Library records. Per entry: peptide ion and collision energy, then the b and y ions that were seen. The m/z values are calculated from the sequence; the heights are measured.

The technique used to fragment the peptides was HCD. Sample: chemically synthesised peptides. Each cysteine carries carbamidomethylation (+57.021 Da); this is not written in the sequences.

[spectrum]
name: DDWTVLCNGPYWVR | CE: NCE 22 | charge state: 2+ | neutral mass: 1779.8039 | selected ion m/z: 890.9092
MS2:
• (1263.630 | 2) = y10
• (1164.562 | 7) = y9
• (1051.478 | 6) = y8
• (891.447 | 100) = y7
• (777.404 | 2) = y6
• (730.341 | 3) = b6
• (720.383 | 2) = y5
• (617.257 | 2) = b5
• (518.188 | 2) = b4
• (460.267 | 2) = y3
• (417.140 | 2) = b3
• (274.187 | 3) = y2
• (175.119 | 6) = y1

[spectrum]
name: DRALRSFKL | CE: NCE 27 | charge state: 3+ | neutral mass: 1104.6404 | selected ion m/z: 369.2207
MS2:
• (846.458 | 1) = b7
• (494.297 | 1) = y4
• (487.780 | 100) = b8 2+
• (456.257 | 3) = b4
• (423.733 | 41) = b7 2+
• (417.763 | 1) = y7 2+
• (350.198 | 22) = b6 2+
• (343.172 | 4) = b3
• (306.682 | 11) = b5 2+
• (272.135 | 3) = b2
• (260.197 | 2) = y2
• (132.102 | 31) = y1

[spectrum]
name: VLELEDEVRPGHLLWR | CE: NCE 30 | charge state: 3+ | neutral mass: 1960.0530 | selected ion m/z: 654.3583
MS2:
• (931.500 | 21) = y15 2+
• (878.500 | 5) = y7
• (874.958 | 100) = y14 2+
• (810.436 | 49) = y13 2+
• (753.894 | 30) = y12 2+
• (689.373 | 22) = y11 2+
• (631.859 | 12) = y10 2+
• (587.366 | 1) = y4
• (567.338 | 8) = y9 2+
• (517.804 | 3) = y8 2+
• (474.282 | 1) = y3
• (455.286 | 1) = b4
• (342.202 | 9) = b3
• (213.160 | 24) = b2
• (175.119 | 4) = y1

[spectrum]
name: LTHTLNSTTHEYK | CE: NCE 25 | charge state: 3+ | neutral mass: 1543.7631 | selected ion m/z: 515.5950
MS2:
• (1193.580 | 5) = y10
• (1092.532 | 3) = y9
• (979.448 | 11) = y8
• (969.500 | 2) = b9
• (868.452 | 2) = b8
• (865.405 | 12) = y7
• (778.373 | 10) = y6
• (767.405 | 7) = b7
• (716.347 | 27) = y12 2+
• (699.836 | 9) = b12 2+
• (680.373 | 7) = b6
• (677.325 | 32) = y5
• (665.823 | 100) = y11 2+
• (618.304 | 42) = b11 2+
• (597.293 | 43) = y10 2+
• (576.278 | 18) = y4
• (566.330 | 5) = b5
• (553.783 | 7) = b10 2+
• (546.770 | 12) = y9 2+
• (490.228 | 8) = y8 2+
• (453.246 | 7) = b4
• (439.219 | 8) = y3
• (433.206 | 8) = y7 2+
• (389.690 | 4) = y6 2+
• (384.206 | 2) = b7 2+
• (352.198 | 13) = b3
• (340.690 | 3) = b6 2+
• (339.166 | 7) = y5 2+
• (310.176 | 33) = y2
• (288.642 | 5) = y4 2+
• (215.139 | 25) = b2
• (147.113 | 9) = y1

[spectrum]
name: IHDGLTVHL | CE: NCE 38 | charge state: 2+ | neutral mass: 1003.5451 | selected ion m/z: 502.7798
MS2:
• (891.468 | 2) = y8
• (873.458 | 1) = b8
• (754.409 | 16) = y7
• (736.399 | 7) = b7
• (639.382 | 10) = y6
• (637.330 | 6) = b6
• (582.361 | 1) = y5
• (536.283 | 6) = b5
• (469.277 | 5) = y4
• (446.238 | 26) = y8 2+
• (437.233 | 4) = b8 2+
• (423.199 | 12) = b4
• (368.229 | 9) = y3
• (366.177 | 11) = b3
• (269.161 | 100) = y2
• (251.150 | 67) = b2
• (132.102 | 2) = y1